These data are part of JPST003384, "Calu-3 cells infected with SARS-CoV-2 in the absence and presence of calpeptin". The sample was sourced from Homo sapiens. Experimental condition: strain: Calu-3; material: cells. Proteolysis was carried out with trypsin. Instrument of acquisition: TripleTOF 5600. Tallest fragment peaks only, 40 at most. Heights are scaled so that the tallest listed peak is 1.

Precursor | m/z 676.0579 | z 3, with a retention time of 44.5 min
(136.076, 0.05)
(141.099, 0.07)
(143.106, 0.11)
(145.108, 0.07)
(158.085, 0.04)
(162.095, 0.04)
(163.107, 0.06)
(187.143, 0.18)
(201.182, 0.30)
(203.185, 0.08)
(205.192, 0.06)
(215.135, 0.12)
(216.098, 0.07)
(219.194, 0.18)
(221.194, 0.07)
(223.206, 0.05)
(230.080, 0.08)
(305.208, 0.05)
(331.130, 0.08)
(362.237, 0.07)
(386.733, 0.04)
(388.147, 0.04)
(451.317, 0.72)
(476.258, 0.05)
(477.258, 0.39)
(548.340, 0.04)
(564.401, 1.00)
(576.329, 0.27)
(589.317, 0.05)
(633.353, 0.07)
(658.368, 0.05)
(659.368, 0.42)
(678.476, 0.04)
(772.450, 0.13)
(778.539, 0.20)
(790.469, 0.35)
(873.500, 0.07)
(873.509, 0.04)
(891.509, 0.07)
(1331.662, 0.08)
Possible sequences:
* (itraq8)-GDVTITNDGATILK(itraq8): secure, 99%
Modified residues: an iTRAQ 8-plex tag on the N-terminus and an iTRAQ 8-plex tag on K14 | Molecular formula: C74[13C]14H152N22[15N]2O29 | Monoisotopic mass: 2025.1567 Da | Error: -2.4 ppm | Explained intensity: 66% | Cleavages seen: 8 of 13 | Precursor neutral mass: 2025.152 Da | Order not shown by the fragments: T4-I5, N7-A10, T11-I12
Fragment annotation:
(136.076, 0.05) [?]
(141.099, 0.07) [?]
(143.106, 0.11) [?]
(145.108, 0.07) [?]
(158.085, 0.04) [?]
(162.095, 0.04) [?]
(163.107, 0.06) [?]
(187.143, 0.18) [?]
(201.182, 0.30) [?]
(203.185, 0.08) [?]
(205.192, 0.06) [?]
(215.135, 0.12) [?]
(216.098, 0.07) [internal-TN]
(219.194, 0.18) [?]
(221.194, 0.07) [?]
(223.206, 0.05) [?]
(230.080, 0.08) [?]
(305.208, 0.05) [?]
(331.130, 0.08) [?]
(362.237, 0.07) [b1]
(386.733, 0.04) [?]
(388.147, 0.04) [internal-TNDG]
(451.317, 0.72) [y1]
(476.258, 0.05) [?]
(477.258, 0.39) [b2]
(548.340, 0.04) [a3]
(564.401, 1.00) [y2]
(576.329, 0.27) [b3]
(589.317, 0.05) [?]
(633.353, 0.07) [?]
(658.368, 0.05) [?]
(659.368, 0.42) [b4-H2O]
(678.476, 0.04) [?]
(772.450, 0.13) [b5-H2O]
(778.539, 0.20) [y4]
(790.469, 0.35) [b5]
(873.500, 0.07) [b6-H2O]
(873.509, 0.04) [?]
(891.509, 0.07) [b6]
(1331.662, 0.08) [b11-H2O]